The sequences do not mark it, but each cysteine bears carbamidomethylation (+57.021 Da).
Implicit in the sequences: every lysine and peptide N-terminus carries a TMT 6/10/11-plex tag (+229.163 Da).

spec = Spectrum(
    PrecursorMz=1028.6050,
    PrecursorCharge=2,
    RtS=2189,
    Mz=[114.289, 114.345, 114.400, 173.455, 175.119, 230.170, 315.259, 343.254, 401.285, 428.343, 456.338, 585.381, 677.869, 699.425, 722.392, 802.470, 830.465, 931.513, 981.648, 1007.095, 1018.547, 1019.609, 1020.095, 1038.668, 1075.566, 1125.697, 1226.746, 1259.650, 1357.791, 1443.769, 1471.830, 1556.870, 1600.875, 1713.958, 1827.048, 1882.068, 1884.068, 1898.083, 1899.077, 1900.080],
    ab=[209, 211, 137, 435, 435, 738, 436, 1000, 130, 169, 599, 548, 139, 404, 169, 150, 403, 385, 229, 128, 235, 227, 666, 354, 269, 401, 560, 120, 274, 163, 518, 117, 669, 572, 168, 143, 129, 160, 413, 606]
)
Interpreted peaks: 175.119 y(1), 401.285 y(3), 981.648 y(9), 1038.668 y(10), 1125.697 y(11), 1226.746 y(12), 1357.791 y(13), 1471.830 y(14), 1600.875 y(15), 1713.958 y(16), 343.254 b(1), 456.338 b(2), 585.381 b(3), 699.425 b(4), 830.465 b(5), 931.513 b(6), 1018.547 b(7), 1075.566 b(8), 1259.650 b(10), 1443.769 b(12), 315.259 a(1), 428.343 a(2), 802.470 a(5), 1019.609 precursor-H2O(2+), 1020.095 precursor-NH3(2+), 230.170 tag ion
Candidates:
1) LIENMTSGPSLALVLLR (99%)
PTMs: only the fixed ones
Formula: C89[13C]4H163N22[15N]O26S
Calculated mass: 2055.1965 Da
Precursor mass error: -0.5 ppm
Matched intensity: 77%
Bond coverage: 12 of 16
Protein match: Thioredoxin domain-containing protein 3 (NME8, Q8N427)
Residues: 374-390
Species: Homo sapiens
Stretches of unproven order: P9-S10, L11-A12, L13-V14

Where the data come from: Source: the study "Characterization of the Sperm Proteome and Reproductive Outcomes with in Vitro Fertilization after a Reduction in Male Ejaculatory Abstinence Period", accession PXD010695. Sample origin: Homo sapiens. Experimental condition: material: sperm from semen; clinical group: normal. Protease: trypsin. The measurements used Orbitrap Fusion as the mass spectrometer and HCD for fragmentation.